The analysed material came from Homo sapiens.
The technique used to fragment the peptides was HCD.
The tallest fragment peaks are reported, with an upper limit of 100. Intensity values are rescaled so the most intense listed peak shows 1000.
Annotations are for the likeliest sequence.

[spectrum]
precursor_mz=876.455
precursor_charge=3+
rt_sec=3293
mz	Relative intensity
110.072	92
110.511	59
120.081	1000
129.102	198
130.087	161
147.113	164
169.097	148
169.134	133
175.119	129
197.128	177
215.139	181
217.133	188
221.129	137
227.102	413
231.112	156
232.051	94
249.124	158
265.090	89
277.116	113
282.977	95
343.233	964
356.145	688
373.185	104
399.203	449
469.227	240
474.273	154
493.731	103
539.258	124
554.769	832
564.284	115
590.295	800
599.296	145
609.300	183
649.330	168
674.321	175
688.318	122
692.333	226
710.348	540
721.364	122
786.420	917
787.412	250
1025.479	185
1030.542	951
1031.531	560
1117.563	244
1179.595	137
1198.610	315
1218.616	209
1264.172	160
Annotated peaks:
mz,ion
120.081,F immonium
343.233,y3
1030.542,y10
786.420,y8
554.769,b11-H2O^2
590.295,b12-H2O^2
710.348,b7
1117.563,y11
692.333,b7-H2O
1218.616,y12
129.102,y1-H2O
609.300,b6
215.139,a2
197.128,internal-PV
147.113,y1
130.087,y1-NH3
249.124,internal-FT
231.112,internal-FT-H2O
474.273,y4
169.097,internal-PA
599.296,b12^2
221.129,internal-FT-CO
1179.595,b12-H2O
169.134,internal-PV-CO
110.072,H immonium
Best hit: ELSAHATPAFTAVLTSPFPASGMPVK (90%)
Share of listed intensity explained: 64%
Bond coverage: 10 of 25
From protein: Collagen alpha-2(VIII) chain (COL8A2, P25067)
Position in protein: 568-593
Protein's organism: Homo sapiens
Precursor neutral mass: 2626.343 Da